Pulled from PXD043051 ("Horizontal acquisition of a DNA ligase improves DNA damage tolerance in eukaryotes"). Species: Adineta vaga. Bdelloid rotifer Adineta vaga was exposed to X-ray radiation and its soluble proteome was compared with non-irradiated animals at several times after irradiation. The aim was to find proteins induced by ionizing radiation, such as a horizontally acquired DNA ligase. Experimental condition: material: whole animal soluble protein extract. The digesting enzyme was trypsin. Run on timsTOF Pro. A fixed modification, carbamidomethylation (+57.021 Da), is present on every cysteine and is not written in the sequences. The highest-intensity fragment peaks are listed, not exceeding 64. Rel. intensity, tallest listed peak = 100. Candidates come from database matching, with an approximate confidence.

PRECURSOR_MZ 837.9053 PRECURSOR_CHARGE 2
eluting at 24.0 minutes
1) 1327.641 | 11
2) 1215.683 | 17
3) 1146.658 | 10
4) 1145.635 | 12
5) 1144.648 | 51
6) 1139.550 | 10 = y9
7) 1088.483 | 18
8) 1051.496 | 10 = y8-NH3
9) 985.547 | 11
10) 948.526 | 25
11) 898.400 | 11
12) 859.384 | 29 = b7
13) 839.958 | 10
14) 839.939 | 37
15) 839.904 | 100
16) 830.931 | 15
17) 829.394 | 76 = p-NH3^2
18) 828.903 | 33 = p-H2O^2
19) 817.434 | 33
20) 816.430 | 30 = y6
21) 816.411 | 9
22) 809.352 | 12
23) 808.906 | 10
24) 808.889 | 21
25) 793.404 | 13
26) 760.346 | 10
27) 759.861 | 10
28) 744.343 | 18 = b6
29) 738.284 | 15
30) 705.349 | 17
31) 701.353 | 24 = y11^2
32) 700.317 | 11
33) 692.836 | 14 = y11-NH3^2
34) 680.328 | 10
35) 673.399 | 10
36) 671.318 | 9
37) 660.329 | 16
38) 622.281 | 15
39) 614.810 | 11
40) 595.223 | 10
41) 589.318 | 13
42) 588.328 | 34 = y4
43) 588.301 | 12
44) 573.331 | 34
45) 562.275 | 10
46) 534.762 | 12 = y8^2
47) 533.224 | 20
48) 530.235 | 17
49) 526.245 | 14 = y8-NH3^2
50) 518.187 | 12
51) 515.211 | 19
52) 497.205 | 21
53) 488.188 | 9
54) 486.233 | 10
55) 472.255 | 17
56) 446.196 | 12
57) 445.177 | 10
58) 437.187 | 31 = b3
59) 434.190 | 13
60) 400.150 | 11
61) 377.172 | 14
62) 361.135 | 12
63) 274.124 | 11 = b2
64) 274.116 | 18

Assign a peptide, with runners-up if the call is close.
LCYVAHDLDQERR (very high)

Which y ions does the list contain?
y4, y6, y8, y9 and y11.